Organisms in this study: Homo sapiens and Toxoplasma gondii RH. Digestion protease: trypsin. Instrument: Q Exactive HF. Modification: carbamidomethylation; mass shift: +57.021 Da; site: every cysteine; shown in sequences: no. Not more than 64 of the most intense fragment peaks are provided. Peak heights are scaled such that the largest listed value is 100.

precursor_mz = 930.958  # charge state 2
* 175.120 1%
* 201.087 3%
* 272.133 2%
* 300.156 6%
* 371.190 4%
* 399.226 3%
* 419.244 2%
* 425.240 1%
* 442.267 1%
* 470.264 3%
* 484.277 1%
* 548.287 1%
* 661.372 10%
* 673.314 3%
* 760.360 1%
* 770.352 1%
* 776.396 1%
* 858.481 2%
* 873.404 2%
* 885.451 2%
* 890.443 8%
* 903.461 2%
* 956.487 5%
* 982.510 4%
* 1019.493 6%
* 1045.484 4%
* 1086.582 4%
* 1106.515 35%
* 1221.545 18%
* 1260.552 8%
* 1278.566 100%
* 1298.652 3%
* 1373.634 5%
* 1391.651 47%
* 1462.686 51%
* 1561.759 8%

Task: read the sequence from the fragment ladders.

Precursor (2+) at m/z 930.958: neutral mass 1859.901 Da.

y series, reading in from the C-terminus, initial value water plus a proton (19.018):
y1 175.120: +156.102 = R
y3 419.244: +244.124 = a gap (could be F + P, or L/I + M, in either order)
y4 548.287: +129.043 = E
y5 661.372: +113.085 = L/I
y6 776.396: +115.024 = D
y7 890.443: +114.047 = N
y8 1019.493: +129.050 = E
y9 1106.515: +87.022 = S
y10 1221.545: +115.030 = D
y11 1278.566: +57.021 = G
y12 1391.651: +113.085 = L/I
y13 1462.686: +71.035 = A
y14 1561.759: +99.073 = V
Last y ion to MH+: 299.15 = a gap (could be L/I + W, in either order)

Start at 1.007 (a proton) and follow the b series from the N-terminus:
b2 201.087: +200.080 = a gap (could be A + E, in either order)
b3 300.156: +99.069 = V
b4 399.226: +99.070 = V
b5 470.264: +71.038 = A

Result: [200.080 Da]VVALGDSENDLE[244.124 Da]R, incomplete where a mass is shown. L = Leu or Ile.

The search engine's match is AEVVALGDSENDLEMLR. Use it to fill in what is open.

AE weighs 200.080, for the gap of 200.080.
ML weighs 244.125, for the gap of 244.124.
Total: 1859.893 Da calculated, 1859.901 Da from the precursor.

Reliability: 99%
Matched peaks: y1 (175.120); y3 (419.244); y4 (548.287); y5 (661.372); y6 (776.396); y7 (890.443); y8 (1019.493); y9 (1106.515); y10 (1221.545); y11 (1278.566); y12 (1391.651); y13 (1462.686); y14 (1561.759); b2 (201.087); b3 (300.156); b4 (399.226); b5 (470.264); y11-H2O (1260.552); y12-H2O (1373.634); a5 (442.267)